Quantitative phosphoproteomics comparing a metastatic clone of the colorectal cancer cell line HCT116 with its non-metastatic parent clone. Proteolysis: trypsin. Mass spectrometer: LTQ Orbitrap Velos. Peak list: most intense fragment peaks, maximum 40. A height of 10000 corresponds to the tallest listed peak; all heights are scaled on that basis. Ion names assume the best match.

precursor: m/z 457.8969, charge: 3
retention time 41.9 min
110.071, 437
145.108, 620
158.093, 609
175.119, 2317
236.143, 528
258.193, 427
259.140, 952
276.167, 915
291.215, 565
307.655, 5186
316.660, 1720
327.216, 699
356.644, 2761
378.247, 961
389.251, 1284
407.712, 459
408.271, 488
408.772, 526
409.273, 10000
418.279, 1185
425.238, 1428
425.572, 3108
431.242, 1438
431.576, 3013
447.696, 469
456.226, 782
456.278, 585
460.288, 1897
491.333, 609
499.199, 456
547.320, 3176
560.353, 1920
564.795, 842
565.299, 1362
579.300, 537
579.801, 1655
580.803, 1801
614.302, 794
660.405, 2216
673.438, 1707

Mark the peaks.
175.119: y1 +R; 276.167: y2 +T; 389.251: y3 +L; 460.288: y4 +A; 547.320: y5 +S; 660.405: y6 +L; 356.644: b4++; 158.093: y1-NH3; 259.140: y2-NH3; 614.302: b4-H3PO4; 307.655: b4-H3PO4++; 407.712: b6-H3PO4++; 447.696: b6-H2O++; 425.238: p-H3PO4+++; 145.108: cleaved tag

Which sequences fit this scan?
{"[+144.1021]-S[+79.9663]REDLSALTR": 0.99}